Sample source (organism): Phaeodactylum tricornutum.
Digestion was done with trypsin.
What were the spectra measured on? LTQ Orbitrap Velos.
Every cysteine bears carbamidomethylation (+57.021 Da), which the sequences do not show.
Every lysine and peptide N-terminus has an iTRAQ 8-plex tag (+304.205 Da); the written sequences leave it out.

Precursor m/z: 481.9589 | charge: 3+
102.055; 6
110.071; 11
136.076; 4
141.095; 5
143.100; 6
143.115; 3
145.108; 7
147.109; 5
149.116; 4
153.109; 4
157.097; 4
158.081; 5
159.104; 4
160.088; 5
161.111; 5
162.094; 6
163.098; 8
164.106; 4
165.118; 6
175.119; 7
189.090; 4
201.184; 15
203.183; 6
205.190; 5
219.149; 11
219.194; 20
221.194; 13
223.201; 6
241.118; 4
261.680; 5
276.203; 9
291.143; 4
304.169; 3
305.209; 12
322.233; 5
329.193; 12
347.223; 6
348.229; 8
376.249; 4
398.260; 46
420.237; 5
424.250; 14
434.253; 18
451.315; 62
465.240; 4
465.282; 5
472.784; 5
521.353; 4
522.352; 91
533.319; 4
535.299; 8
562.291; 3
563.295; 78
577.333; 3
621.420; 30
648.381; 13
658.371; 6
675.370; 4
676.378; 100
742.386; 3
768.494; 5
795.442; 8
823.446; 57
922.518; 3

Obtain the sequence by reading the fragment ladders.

The precursor appears at m/z 481.9589 with charge 3+; its neutral mass is 1442.855 Da.

y series, C-terminal end first, starting from the mass of water plus a proton (19.018):
y1 451.315: +432.297 = K(+304.21)
y2 522.352: +71.037 = A
y3 621.420: +99.068 = V
y4 768.494: +147.074 = F
The last y ion falls 675.37 short of MH+, which corresponds to a gap, not read here

b ions: N-terminus first, starting mass one proton (1.007):
b1 434.253: +433.246 = E with the terminal +304.21
b2 563.295: +129.042 = E
b3 676.378: +113.083 = L/I
b4 823.446: +147.068 = F
b5 922.518: +99.072 = V
Delta mass, final b ion to full peptide (MH+ minus water): 503.33 = possibly A + K(+304.21) (order not shown)

matched_peptide = EELFVAK; calculated_mass = 1442.859 Da. Telling L from I takes more than these masses.

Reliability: 99%
Ion assignments:
b3 676.38
y2 522.35
b2 563.30
y1 451.32
b4 823.45
y3 621.42
b1 434.25
a3 648.38
cleaved tag 305.21
a2 535.30
b3-H2O 658.37
E immonium 102.06
y4 768.49
y2++ 261.68
b5 922.52